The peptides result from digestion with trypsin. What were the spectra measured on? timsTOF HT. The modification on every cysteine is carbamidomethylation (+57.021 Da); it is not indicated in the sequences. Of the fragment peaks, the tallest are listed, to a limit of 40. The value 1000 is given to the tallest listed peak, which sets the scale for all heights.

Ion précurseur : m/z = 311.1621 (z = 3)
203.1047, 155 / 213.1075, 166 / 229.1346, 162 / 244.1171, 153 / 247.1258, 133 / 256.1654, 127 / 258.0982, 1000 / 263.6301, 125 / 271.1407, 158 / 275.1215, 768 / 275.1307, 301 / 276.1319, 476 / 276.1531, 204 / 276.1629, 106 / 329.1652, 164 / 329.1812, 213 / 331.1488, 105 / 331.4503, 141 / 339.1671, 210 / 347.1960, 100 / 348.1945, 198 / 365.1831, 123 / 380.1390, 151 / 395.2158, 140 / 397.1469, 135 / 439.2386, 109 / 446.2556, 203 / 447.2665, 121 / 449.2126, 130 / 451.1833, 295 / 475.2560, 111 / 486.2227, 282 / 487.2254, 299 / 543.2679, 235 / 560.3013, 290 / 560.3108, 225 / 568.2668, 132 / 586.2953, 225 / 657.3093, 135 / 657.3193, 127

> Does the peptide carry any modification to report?
No, none to report.

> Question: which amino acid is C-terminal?
K, that is, lysine.

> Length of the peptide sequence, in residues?
Length: 8 residues.

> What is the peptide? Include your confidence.
HHPNVAEK - 98%

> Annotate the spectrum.
276.15 → y2
347.20 → y3
446.26 → y4
560.30 → y5
329.18 → y6^2
275.12 → b2
486.22 → b4
543.27 → y5-NH3
568.27 → b5-NH3
247.13 → a2

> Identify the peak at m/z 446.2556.
m/z 446.2556, ion y4, the last 4 residues (VAEK), charge 1+.